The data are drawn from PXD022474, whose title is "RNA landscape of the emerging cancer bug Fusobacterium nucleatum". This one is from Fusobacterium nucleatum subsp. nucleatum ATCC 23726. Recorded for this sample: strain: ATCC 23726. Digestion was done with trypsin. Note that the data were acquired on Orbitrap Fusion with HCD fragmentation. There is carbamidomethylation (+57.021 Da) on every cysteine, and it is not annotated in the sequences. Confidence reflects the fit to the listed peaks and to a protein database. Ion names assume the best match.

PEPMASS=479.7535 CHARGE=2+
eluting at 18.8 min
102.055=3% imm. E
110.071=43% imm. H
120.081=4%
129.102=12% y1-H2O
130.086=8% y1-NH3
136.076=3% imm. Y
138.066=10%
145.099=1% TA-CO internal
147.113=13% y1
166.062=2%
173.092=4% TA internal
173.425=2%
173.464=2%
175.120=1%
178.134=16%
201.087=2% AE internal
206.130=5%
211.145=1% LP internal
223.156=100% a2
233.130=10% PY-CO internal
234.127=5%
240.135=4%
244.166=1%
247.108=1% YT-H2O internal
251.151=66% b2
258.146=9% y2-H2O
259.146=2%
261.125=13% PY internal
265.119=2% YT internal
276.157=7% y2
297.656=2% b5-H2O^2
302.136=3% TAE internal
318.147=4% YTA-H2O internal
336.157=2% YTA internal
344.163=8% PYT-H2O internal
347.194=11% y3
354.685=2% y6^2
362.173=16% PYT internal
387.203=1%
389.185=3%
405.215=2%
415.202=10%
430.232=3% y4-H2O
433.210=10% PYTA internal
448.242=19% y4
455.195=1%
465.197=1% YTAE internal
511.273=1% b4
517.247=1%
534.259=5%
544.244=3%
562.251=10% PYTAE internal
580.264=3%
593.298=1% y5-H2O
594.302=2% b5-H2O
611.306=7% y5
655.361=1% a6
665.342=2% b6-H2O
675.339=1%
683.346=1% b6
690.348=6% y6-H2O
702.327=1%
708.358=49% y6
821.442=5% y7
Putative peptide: HLPYTAEK (prob. 99%)
Mods: none; Mass error: +0.5 ppm; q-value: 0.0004; Protein: 4-phosphoerythronate dehydrogenase (pdxB, D5RE86); Location: 122-129; Protein's organism: Fusobacterium nucleatum; Neutral mass: 957.492 Da